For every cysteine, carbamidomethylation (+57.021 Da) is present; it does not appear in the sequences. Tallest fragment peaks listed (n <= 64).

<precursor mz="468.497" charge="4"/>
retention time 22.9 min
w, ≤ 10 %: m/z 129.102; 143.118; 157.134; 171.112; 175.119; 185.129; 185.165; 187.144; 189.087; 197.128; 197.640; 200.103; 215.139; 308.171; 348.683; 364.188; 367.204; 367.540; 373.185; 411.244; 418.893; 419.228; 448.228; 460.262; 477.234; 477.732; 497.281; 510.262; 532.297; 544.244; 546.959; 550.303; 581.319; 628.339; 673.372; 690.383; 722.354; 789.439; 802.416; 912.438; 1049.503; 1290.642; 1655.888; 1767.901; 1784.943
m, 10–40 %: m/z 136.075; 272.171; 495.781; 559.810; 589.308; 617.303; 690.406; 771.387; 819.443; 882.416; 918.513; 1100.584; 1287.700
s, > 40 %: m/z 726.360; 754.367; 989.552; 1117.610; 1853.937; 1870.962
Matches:
1) SERPFHQAVEYVRPR 99%
PTMs: none
Source protein: alcohol dehydrogenase (SMACR_02442, A0A8S8ZTK0)
Residues: 254-268
Species: Sordaria macrospora
Neutral mass: 1869.959 Da
Specificity: one end was not made by the enzyme
Ion assignments:
y1	175.119
y2	272.171
y5	690.406
y6	819.443
y7	918.513
y8	989.552
y9	1117.610
y10+++	418.893
b3	373.185
b5	617.303
b6	754.367
b7	882.416
b8++	477.234
b12++	722.354
y3-NH3	411.244
y5-NH3	673.372
y6-NH3	802.416
y9-NH3	1100.584
y9-H2O++	550.303
a2	189.087
a5	589.308
precursor	1870.962
internal AV-CO	143.118
internal AV	171.112
internal QA	200.103
Y immonium	136.075

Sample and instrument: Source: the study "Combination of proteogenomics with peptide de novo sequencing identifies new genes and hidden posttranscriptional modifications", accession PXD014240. The sample was obtained from Sordaria macrospora. The sample: strain: R19027 (wild type); genotype: wild type; genome: PRJNA391581; material: mycelium; time: 7 days; medium: BMM liquid medium; method: trypsin digestion, pH 8. Digestion: trypsin.